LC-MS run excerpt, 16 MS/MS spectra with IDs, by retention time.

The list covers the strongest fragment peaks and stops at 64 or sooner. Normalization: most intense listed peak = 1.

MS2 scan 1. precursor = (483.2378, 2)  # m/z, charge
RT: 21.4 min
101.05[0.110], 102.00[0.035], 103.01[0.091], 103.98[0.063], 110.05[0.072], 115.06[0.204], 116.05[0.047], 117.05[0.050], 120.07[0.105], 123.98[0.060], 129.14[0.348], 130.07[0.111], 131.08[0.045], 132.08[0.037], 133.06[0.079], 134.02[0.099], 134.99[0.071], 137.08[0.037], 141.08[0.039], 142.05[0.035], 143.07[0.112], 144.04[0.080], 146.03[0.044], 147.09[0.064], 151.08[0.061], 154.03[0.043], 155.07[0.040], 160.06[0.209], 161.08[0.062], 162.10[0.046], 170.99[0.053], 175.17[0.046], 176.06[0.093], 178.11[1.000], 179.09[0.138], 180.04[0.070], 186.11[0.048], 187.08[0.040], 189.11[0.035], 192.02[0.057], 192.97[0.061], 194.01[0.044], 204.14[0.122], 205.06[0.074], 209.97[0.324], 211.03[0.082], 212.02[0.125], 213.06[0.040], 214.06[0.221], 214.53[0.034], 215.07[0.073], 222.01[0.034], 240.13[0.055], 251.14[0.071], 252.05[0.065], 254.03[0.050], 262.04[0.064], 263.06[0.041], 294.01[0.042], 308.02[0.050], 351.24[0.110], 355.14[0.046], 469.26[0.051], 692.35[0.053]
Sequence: KQQDDFGK (strong)
Backbone bonds with an ion: 3 of 7
Marked peaks: 147.09 is y1, 204.14 is y2, 351.24 is y3, 129.14 is y1-H2O, 186.11 is y2-H2O, 240.13 is b2-NH3, 101.05 is a1, 120.07 is imm(F)

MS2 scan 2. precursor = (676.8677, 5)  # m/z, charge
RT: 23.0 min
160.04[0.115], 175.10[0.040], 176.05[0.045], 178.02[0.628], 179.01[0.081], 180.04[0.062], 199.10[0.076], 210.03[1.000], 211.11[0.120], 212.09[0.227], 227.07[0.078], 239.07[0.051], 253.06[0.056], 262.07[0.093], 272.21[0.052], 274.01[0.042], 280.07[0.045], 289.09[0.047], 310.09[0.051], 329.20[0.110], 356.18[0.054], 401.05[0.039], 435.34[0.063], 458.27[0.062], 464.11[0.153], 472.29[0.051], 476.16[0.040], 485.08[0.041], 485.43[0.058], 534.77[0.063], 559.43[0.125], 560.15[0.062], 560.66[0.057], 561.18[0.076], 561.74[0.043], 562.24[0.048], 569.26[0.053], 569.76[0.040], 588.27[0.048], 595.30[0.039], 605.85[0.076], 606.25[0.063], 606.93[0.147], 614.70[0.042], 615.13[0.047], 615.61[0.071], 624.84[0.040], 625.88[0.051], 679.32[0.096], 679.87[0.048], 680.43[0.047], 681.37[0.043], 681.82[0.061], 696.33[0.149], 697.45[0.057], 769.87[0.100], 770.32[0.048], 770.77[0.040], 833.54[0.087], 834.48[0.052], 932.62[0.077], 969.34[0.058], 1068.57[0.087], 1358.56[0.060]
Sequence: C[Carbamidomethyl]SC[Carbamidomethyl]HGHTEVC[Carbamidomethyl]EPETGTC[Carbamidomethyl]QEC[Carbamidomethyl]QHHTEGPR (very strong)
Backbone bonds with an ion: 11 of 27
Marked peaks: 175.10 is y1, 272.21 is y2, 329.20 is y3, 458.27 is y4, 559.43 is y5, 696.33 is y6, 833.54 is y7, 625.88 is y10++, 769.87 is y12++, 969.34 is b8, 485.43 is b8++, 1068.57 is b9, 534.77 is b9++, 679.32 is b11++ or y6-NH3, 697.45 is y6 M+1, 834.48 is y7 M+1

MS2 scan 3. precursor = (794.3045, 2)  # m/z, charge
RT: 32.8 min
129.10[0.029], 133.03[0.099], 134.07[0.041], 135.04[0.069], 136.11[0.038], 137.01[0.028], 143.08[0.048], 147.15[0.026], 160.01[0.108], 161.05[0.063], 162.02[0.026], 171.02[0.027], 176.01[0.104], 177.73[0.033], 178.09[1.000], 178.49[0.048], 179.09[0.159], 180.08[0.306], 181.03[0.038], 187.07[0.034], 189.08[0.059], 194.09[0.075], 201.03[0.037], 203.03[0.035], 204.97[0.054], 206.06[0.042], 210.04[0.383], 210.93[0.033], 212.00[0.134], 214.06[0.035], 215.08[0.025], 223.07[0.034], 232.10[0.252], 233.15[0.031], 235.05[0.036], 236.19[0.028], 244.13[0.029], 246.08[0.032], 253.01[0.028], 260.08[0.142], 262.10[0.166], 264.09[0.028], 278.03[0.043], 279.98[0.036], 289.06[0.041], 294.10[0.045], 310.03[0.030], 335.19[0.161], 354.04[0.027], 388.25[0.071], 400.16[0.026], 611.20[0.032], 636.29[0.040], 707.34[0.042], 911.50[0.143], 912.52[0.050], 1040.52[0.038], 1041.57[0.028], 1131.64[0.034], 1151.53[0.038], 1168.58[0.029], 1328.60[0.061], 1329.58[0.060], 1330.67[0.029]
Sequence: C[Carbamidomethyl]VC[Carbamidomethyl]QEGFAGEDC[Carbamidomethyl]R (very strong)
Backbone bonds with an ion: 7 of 12
Marked peaks: 335.19 is y2, 636.29 is y5, 707.34 is y6, 911.50 is y8, 1040.52 is y9, 1168.58 is y10, 1328.60 is y11, 260.08 is b2, 1151.53 is y10-NH3, 133.03 is a1, 232.10 is a2, 912.52 is y8 M+1, 1041.57 is y9 M+1, 1329.58 is y11 M+1

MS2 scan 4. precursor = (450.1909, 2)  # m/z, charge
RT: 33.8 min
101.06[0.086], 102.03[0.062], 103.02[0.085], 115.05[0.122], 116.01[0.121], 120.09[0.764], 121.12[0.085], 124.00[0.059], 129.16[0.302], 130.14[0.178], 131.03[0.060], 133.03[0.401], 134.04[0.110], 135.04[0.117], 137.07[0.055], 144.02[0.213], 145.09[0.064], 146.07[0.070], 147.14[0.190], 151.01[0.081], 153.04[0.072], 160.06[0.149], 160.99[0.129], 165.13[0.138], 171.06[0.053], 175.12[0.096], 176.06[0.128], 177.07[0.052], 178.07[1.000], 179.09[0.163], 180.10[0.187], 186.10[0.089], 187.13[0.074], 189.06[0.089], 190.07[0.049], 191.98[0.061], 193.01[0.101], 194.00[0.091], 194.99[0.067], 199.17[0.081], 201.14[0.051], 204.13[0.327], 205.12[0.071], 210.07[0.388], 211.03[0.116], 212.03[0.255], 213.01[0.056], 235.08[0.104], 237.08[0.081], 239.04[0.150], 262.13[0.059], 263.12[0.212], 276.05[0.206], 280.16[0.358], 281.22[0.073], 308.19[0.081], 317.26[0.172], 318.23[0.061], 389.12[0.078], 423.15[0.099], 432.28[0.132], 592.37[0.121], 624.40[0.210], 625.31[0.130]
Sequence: C[Carbamidomethyl]FC[Carbamidomethyl]DLGK (very strong)
Backbone bonds with an ion: 5 of 6
Marked peaks: 147.14 is y1, 204.13 is y2, 317.26 is y3, 432.28 is y4, 592.37 is y5, 308.19 is b2, 129.16 is y1-H2O, 186.10 is y2-H2O, 133.03 is a1, 280.16 is a2, 120.09 is imm(F)

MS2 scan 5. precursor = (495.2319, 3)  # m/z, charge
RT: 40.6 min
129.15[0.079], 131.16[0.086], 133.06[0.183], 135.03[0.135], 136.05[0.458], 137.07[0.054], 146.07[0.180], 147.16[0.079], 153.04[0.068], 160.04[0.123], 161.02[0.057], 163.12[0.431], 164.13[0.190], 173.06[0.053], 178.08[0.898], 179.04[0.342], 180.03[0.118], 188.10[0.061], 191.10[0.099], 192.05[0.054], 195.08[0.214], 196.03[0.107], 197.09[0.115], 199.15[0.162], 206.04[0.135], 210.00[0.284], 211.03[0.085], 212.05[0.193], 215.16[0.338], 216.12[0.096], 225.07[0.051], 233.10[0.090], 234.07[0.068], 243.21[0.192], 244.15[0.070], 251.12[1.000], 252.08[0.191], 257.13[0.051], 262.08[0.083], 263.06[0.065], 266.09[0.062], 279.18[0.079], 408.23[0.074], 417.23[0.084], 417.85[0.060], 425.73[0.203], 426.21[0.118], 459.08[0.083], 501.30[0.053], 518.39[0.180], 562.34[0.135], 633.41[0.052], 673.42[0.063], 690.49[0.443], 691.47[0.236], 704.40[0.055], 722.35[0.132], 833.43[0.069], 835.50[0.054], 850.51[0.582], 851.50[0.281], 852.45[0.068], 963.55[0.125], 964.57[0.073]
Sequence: DYELLC[Carbamidomethyl]GDNTRK (very strong)
Backbone bonds with an ion: 7 of 11
Marked peaks: 518.39 is y4, 633.41 is y5, 690.49 is y6, 850.51 is y7, 425.73 is y7++, 963.55 is y8, 279.18 is b2, 408.23 is b3, 129.15 is y1-H2O, 501.30 is y4-NH3, 673.42 is y6-NH3, 251.12 is a2, 136.05 is imm(Y), 691.47 is y6 M+1, 964.57 is y8 M+1

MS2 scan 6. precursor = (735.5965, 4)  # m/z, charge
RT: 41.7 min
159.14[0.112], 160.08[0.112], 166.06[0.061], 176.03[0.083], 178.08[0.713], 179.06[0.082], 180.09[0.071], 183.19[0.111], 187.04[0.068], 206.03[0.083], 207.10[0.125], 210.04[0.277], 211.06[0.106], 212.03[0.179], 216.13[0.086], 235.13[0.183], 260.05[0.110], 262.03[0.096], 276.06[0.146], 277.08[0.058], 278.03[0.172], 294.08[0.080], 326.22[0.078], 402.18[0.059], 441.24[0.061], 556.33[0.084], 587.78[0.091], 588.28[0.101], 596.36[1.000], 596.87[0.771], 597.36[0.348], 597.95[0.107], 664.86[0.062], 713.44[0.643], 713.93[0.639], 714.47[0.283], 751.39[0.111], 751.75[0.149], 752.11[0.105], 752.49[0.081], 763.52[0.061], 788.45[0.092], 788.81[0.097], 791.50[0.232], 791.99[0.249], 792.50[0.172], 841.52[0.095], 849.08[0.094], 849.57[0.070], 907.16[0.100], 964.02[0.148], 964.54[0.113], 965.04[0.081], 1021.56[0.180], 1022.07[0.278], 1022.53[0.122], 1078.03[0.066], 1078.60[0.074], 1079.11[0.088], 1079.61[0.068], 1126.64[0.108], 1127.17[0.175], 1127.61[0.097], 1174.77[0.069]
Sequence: TGGTGGEQPLDDDDGVPHPPRPGGGAAAAGGR (strong)
Backbone bonds with an ion: 12 of 31
Marked peaks: 841.52 is y11, 596.36 is y14++, 664.86 is y15++, 713.44 is y16++, 791.50 is y18++, 849.08 is y19++, 964.02 is y21++, 1021.56 is y22++, 1078.03 is y23++, 1126.64 is y24++, 159.14 is b2, 216.13 is b3, 556.33 is y7-NH3, 751.75 is y24+++ or b23+++

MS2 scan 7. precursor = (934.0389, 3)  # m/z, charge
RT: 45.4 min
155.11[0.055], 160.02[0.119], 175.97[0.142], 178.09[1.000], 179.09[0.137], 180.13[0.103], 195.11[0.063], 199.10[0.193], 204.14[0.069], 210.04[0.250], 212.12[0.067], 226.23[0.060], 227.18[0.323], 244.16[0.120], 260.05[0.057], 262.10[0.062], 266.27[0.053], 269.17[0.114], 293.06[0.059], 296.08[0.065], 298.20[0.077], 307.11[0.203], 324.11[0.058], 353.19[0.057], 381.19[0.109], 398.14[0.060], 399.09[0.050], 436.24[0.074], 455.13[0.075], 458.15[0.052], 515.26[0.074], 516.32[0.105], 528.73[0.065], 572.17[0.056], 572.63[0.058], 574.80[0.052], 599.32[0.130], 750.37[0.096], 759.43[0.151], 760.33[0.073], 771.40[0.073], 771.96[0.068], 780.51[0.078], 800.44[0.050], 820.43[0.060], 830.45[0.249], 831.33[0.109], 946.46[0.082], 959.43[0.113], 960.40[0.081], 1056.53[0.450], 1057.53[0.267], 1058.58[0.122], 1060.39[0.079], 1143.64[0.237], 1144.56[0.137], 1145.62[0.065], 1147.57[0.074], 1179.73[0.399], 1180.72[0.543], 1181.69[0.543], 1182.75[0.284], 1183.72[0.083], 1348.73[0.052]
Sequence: GNPEPPASSEM[Oxidation]DDNSLSPEAC[Carbamidomethyl]YEC[Carbamidomethyl]K (strong)
Backbone bonds with an ion: 11 of 24
Marked peaks: 307.11 is y2, 436.24 is y3, 599.32 is y4, 759.43 is y5, 830.45 is y6, 959.43 is y7, 1056.53 is y8, 528.73 is y8++, 1143.64 is y9, 269.17 is b3, 398.14 is b4, 750.37 is b8, 155.11 is b2-NH3, 381.19 is b4-NH3, 760.33 is y5 M+1, 831.33 is y6 M+1, 960.40 is y7 M+1, 1057.53 is y8 M+1, 1144.56 is y9 M+1

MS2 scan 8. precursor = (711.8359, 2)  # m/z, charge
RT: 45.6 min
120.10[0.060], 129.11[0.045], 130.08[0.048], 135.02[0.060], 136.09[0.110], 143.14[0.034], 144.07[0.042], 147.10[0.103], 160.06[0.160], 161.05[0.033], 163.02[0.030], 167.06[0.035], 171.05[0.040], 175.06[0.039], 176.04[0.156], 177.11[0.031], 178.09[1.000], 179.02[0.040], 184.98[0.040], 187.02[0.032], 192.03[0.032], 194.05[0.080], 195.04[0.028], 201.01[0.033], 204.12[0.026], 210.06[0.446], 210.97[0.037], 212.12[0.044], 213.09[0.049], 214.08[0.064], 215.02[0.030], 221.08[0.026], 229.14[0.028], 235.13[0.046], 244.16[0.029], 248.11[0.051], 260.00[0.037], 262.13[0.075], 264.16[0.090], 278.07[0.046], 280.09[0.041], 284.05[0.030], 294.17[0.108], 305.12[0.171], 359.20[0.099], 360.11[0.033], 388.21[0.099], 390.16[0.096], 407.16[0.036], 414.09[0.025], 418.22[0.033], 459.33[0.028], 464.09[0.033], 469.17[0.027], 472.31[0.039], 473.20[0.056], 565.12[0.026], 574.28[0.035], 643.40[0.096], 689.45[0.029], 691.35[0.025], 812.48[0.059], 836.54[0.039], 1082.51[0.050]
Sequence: DPNHFGPADLPDK (strong)
Backbone bonds with an ion: 7 of 12
Marked peaks: 147.10 is y1, 262.13 is y2, 359.20 is y3, 472.31 is y4, 812.48 is y8, 213.09 is b2, 464.09 is b4, 129.11 is y1-H2O, 130.08 is y1-NH3, 244.16 is y2-H2O, 120.10 is imm(F), 360.11 is y3 M+1

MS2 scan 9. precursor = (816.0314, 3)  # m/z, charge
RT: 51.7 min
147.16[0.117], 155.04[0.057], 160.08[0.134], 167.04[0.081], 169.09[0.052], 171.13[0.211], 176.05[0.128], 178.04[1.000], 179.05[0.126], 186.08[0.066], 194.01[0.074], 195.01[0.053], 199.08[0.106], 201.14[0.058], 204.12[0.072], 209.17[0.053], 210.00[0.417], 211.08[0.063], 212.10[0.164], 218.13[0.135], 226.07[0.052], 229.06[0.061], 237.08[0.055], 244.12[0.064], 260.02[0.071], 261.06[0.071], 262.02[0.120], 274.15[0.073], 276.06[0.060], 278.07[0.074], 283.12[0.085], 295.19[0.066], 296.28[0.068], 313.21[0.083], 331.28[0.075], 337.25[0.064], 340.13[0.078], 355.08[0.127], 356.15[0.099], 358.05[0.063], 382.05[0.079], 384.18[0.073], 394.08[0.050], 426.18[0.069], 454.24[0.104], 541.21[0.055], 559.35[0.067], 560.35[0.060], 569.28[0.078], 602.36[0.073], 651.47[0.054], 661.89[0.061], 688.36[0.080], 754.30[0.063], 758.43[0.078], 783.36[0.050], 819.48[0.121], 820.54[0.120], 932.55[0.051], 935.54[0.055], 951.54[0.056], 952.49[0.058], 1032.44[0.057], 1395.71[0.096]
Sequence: TPNAVDGC[Carbamidomethyl]HVSC[Carbamidomethyl]SELMENNIAK (very strong)
Backbone bonds with an ion: 12 of 21
Marked peaks: 147.16 is y1, 218.13 is y2, 331.28 is y3, 559.35 is y5, 688.36 is y6, 819.48 is y7, 932.55 is y8, 1395.71 is y12, 199.08 is b2, 313.21 is b3, 384.18 is b4, 952.49 is b9, 201.14 is y2-NH3, 295.19 is b3-H2O, 171.13 is a2

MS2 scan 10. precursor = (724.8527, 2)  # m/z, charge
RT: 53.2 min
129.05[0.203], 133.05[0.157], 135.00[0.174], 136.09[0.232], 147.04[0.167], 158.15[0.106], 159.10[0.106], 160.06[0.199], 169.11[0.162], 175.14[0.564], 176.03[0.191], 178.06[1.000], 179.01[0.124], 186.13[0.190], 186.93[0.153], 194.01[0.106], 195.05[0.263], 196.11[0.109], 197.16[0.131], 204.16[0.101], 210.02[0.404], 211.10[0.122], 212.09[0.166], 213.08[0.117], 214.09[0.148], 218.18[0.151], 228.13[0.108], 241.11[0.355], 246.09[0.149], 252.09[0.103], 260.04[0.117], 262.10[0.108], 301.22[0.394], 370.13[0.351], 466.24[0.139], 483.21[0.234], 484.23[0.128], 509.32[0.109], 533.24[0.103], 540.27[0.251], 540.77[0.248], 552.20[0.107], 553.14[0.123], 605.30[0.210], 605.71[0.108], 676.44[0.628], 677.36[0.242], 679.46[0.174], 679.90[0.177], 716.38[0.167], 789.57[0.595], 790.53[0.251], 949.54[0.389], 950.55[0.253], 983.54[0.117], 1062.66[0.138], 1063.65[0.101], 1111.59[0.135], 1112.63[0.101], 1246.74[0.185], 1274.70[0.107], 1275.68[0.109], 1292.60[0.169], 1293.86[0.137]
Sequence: [Gln->pyro-Glu]-QEELC[Carbamidomethyl]LARQYR (very strong)
Backbone bonds with an ion: 6 of 10
Marked peaks: 175.14 is y1, 540.27 is y8++, 241.11 is b2, 370.13 is b3, 483.21 is b4, 983.54 is b8, 1111.59 is b9, 1274.70 is b10, 158.15 is y1-NH3, 1062.66 is y8-NH3, 466.24 is y3 or b4-NH3, 605.30 is y4-NH3 or y9++, 136.09 is imm(Y), 1063.65 is y8-NH3 M+1, 1112.63 is b9 M+1

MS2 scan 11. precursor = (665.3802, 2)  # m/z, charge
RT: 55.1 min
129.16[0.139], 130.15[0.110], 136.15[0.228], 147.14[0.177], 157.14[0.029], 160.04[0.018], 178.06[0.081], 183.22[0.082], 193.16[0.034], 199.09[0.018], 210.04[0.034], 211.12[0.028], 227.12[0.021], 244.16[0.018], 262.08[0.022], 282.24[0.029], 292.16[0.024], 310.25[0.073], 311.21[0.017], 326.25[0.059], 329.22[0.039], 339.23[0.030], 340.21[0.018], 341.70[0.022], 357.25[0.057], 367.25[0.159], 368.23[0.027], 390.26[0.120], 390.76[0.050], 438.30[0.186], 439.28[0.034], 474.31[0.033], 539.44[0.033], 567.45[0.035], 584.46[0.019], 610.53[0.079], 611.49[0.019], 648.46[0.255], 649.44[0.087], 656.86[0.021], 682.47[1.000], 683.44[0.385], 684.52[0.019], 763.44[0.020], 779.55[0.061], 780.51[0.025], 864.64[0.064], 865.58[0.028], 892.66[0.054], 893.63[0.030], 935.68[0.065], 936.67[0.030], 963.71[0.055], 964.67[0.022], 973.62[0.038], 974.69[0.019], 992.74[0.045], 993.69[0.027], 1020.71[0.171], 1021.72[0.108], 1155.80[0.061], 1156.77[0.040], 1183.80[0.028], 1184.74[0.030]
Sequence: RSRPGQPLHGPK (strong)
Backbone bonds with an ion: 4 of 11
Marked peaks: 147.14 is y1, 438.30 is y4, 648.46 is y6, 682.47 is b6, 779.55 is b7, 390.26 is b7++, 892.66 is b8, 1183.80 is b11, 864.64 is a8, 129.16 is a1 or y1-H2O, 439.28 is y4 M+1, 649.44 is y6 M+1, 683.44 is b6 M+1, 780.51 is b7 M+1, 893.63 is b8 M+1

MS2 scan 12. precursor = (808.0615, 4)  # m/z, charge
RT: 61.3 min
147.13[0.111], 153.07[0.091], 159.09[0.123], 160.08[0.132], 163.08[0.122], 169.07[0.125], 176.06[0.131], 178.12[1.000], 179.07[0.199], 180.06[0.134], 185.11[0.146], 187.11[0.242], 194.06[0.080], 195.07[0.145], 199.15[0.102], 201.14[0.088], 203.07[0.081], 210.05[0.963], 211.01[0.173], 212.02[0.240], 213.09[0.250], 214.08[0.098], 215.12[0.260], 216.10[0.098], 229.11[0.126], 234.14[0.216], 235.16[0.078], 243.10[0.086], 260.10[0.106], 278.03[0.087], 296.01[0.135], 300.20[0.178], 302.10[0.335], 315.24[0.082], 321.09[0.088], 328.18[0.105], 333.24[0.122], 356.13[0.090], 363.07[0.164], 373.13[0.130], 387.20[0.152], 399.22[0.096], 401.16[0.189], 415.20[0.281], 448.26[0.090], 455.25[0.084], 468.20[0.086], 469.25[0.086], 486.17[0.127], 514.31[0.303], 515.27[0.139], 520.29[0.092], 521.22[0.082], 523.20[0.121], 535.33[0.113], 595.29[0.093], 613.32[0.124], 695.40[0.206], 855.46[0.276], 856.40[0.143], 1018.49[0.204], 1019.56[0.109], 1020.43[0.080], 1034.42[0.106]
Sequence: VDADLVC[Carbamidomethyl]PDFC[Carbamidomethyl]C[Carbamidomethyl]GHC[Carbamidomethyl]YNQYC[Carbamidomethyl]C[Carbamidomethyl]SDVSK (strong)
Backbone bonds with an ion: 12 of 25
Marked peaks: 147.13 is y1, 234.14 is y2, 333.24 is y3, 448.26 is y4, 535.33 is y5, 695.40 is y6, 855.46 is y7, 1018.49 is y8, 215.12 is b2, 401.16 is b4, 514.31 is b5, 613.32 is b6, 315.24 is y3-H2O, 187.11 is a2, 515.27 is b5 M+1, 856.40 is y7 M+1, 1019.56 is y8 M+1

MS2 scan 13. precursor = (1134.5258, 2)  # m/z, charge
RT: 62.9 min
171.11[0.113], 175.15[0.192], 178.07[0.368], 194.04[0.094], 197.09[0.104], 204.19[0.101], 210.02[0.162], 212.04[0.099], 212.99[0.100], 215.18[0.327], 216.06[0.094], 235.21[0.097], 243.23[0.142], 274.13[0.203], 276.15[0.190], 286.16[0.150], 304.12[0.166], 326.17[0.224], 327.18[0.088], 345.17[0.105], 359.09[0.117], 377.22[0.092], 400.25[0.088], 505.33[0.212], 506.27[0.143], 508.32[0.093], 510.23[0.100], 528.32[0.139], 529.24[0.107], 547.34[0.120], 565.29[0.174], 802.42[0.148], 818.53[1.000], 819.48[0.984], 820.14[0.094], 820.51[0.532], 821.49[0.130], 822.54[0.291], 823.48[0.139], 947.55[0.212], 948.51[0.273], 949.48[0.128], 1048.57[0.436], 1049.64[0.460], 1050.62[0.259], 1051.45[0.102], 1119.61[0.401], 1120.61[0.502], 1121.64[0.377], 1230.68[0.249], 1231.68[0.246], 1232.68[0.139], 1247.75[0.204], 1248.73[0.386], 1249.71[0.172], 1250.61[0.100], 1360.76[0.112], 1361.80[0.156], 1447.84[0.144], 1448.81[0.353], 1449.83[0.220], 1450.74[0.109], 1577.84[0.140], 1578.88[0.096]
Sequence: EITSDFQSLQATEPSEAC[Carbamidomethyl]VR (very strong)
Backbone bonds with an ion: 11 of 19
Marked peaks: 175.15 is y1, 274.13 is y2, 505.33 is y4, 818.53 is y7, 947.55 is y8, 1048.57 is y9, 1119.61 is y10, 1247.75 is y11, 1360.76 is y12, 1447.84 is y13, 243.23 is b2, 821.49 is b7, 1230.68 is y11-NH3, 326.17 is b3-H2O, 528.32 is b5-H2O, 215.18 is a2

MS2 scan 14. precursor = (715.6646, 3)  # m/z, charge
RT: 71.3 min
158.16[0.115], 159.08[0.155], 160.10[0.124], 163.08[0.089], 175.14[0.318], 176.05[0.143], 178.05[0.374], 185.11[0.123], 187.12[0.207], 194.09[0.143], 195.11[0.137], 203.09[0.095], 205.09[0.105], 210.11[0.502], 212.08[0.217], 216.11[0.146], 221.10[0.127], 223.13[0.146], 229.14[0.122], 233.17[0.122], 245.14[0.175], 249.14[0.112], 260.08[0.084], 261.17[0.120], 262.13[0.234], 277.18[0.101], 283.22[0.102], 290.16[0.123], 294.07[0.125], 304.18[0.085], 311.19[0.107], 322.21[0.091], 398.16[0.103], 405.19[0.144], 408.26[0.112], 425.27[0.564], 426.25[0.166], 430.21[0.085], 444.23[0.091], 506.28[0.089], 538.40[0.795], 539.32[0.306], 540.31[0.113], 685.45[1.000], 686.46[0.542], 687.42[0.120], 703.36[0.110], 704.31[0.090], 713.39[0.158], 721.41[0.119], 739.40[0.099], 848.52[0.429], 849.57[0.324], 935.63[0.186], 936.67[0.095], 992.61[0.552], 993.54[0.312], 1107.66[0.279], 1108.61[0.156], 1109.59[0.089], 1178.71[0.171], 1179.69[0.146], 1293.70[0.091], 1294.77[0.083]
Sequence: YGTTTSQLDADGSYFLYSR (very strong)
Backbone bonds with an ion: 14 of 18
Marked peaks: 175.14 is y1, 262.13 is y2, 425.27 is y3, 538.40 is y4, 685.45 is y5, 848.52 is y6, 935.63 is y7, 992.61 is y8, 1107.66 is y9, 1178.71 is y10, 1293.70 is y11, 221.10 is b2, 322.21 is b3, 739.40 is b7, 158.16 is y1-NH3, 408.26 is y3-NH3, 304.18 is b3-H2O, 405.19 is b4-H2O, 506.28 is b5-H2O, 721.41 is b7-H2O, 426.25 is y3 M+1, 539.32 is y4 M+1, 686.46 is y5 M+1, 936.67 is y7 M+1, 993.54 is y8 M+1, 1108.61 is y9 M+1, 1179.69 is y10 M+1, 1294.77 is y11 M+1

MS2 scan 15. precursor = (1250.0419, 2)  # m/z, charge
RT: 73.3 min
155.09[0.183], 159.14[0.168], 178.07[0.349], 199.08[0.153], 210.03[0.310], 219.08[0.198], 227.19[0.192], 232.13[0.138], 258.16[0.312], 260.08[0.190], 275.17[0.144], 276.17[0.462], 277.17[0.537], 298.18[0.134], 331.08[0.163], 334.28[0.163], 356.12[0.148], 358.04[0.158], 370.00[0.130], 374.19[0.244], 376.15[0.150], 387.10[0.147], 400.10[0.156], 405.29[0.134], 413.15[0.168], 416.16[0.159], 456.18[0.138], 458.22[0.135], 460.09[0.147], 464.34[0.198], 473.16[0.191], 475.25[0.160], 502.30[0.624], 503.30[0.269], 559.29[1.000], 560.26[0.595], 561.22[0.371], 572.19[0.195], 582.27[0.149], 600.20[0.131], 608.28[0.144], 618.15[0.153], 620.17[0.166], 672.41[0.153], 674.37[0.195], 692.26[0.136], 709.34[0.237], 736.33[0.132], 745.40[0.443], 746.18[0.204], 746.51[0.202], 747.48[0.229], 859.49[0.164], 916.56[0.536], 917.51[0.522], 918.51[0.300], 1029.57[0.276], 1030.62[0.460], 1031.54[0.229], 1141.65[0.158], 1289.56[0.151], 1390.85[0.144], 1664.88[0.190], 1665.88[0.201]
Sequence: FEGSGC[Carbamidomethyl]VVC[Carbamidomethyl]NTMQLGNWGPEEK (strong)
Backbone bonds with an ion: 10 of 21
Marked peaks: 276.17 is y2, 405.29 is y3, 502.30 is y4, 559.29 is y5, 745.40 is y6, 859.49 is y7, 916.56 is y8, 1029.57 is y9, 277.17 is b2, 334.28 is b3, 258.16 is y2-H2O, 260.08 is b2-NH3, 620.17 is b6-H2O, 709.34 is a7, 159.14 is imm(W), 503.30 is y4 M+1

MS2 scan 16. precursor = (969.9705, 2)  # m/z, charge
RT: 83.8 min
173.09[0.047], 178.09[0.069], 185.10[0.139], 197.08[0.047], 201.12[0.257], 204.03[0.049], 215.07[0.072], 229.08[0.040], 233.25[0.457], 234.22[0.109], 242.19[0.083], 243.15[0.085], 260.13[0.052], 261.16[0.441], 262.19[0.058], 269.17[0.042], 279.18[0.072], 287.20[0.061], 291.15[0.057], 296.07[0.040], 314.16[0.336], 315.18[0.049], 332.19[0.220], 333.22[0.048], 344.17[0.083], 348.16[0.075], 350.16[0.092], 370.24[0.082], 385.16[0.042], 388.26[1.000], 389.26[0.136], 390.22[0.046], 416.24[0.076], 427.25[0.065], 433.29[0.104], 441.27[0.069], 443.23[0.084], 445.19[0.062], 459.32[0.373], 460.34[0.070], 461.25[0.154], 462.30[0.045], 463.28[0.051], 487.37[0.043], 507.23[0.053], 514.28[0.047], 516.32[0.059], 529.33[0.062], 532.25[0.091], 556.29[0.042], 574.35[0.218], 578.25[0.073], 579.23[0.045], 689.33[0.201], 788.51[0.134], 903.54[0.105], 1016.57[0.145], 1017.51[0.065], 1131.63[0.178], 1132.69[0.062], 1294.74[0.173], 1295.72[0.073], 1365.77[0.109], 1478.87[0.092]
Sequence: FLAELAYDLDVDDAPGSK (very strong)
Backbone bonds with an ion: 12 of 17
Marked peaks: 291.15 is y3, 388.26 is y4, 459.32 is y5, 689.33 is y7, 788.51 is y8, 903.54 is y9, 1016.57 is y10, 1131.63 is y11, 1294.74 is y12, 1478.87 is y14, 261.16 is b2, 332.19 is b3, 461.25 is b4, 370.24 is y4-H2O, 441.27 is y5-H2O, 243.15 is b2-H2O, 314.16 is b3-H2O, 443.23 is b4-H2O, 233.25 is a2, 433.29 is a4, 574.35 is y6 or b5, 1365.77 is y13 or b12, 389.26 is y4 M+1, 460.34 is y5 M+1, 462.30 is b4 M+1, 1017.51 is y10 M+1, 1132.69 is y11 M+1, 1295.72 is y12 M+1

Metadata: Digested with trypsin. Frag. method: HCD. Fragment tolerance: 0.5 m/z.